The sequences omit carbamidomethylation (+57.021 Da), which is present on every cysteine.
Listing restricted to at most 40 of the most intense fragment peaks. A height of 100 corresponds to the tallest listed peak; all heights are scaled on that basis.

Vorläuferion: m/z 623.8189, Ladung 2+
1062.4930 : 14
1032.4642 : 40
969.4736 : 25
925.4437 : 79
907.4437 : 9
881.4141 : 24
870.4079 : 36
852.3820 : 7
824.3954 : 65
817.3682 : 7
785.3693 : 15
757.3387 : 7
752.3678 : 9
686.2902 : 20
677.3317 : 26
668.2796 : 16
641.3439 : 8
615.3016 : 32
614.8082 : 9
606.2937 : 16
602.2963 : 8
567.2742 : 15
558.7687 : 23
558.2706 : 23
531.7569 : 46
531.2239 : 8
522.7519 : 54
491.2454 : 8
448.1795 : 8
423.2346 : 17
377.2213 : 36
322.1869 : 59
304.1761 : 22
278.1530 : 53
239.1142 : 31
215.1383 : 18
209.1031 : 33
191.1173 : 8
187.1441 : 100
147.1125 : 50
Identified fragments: 925.44: y8, 824.40: y7, 322.19: b3, 522.75: y9-18^2, 278.15: y2, 147.11: y1, 531.76: y9^2, 377.22: y3, 870.41: b8, 209.10: AH internal, 615.30: prec-17^2, 239.11: HT internal, 677.33: y6, 969.47: b9, 558.77: y10-18^2 13C, 558.27: y10-18^2, 304.18: b3-18, 423.23: b4, 606.29: y5, 567.27: y10^2, 1062.49: y9, 614.81: prec-18^2, 641.34: b6, 448.18: FAND internal
Top hit: IAHTFANDVMK
Estimated probability: 0.99
Modified residues: none
Calculated mass: 1245.6176 Da
Precursor mass error: +4.5 ppm
Backbone bonds with an ion: 9 of 10
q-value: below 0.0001
Precursor neutral mass: 1245.623 Da

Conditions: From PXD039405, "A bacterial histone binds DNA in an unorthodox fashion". Sample details: organism: Bdellovibrio bacteriovorus; material: cells; extract: whole cell extract; method: Q Exactive, HCD, 120 min gradient. Digestion: trypsin. Peptide fragmentation: HCD.